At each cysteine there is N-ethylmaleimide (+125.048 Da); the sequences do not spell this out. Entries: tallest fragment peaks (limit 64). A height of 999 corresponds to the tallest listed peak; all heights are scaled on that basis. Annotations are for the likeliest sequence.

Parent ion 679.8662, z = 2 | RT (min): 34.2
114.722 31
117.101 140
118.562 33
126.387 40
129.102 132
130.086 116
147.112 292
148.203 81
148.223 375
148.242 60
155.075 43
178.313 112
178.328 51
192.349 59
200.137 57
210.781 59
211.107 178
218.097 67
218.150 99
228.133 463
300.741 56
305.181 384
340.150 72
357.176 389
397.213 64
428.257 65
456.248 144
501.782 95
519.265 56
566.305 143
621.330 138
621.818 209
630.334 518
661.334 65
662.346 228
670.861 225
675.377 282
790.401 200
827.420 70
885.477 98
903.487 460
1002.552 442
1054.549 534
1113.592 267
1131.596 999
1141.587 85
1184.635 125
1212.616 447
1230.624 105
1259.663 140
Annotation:
- 147.112: y1
- 218.150: y2
- 305.181: y3
- 675.377: y6
- 790.401: y7
- 903.487: y8
- 1002.552: y9
- 501.782: y9++
- 1131.596: y10
- 566.305: y10++
- 1259.663: y11
- 630.334: y11++
- 228.133: b2
- 357.176: b3
- 456.248: b4
- 1054.549: b9
- 1141.587: b10
- 1212.616: b11
- 129.102: y1-H2O
- 130.086: y1-NH3
- 885.477: y8-H2O
- 1113.592: y10-H2O
- 621.330: y11-H2O++
- 621.818: y11-NH3++
- 211.107: b2-NH3
- 340.150: b3-NH3
- 519.265: b9-NH3++
- 200.137: a2
- 670.861: p-H2O++
Matches:
1. VQEVLDRVDSAK 0.99
Monoisotopic mass: 1357.7201 Da
Matched intensity: 80%
Cleavages seen: 9 of 11
Precursor neutral mass: 1357.718 Da

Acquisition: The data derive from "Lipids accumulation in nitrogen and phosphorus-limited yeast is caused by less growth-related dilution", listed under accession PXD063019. Species in the dataset: Yarrowia lipolytica and Rhodotorula toruloides. Recorded for this sample: strain: IFO0880; material: cells; method: label-free data-dependent acquisition, Orbitrap Fusion Lumos. Cleavage enzyme: trypsin. Method used for fragmentation: HCD.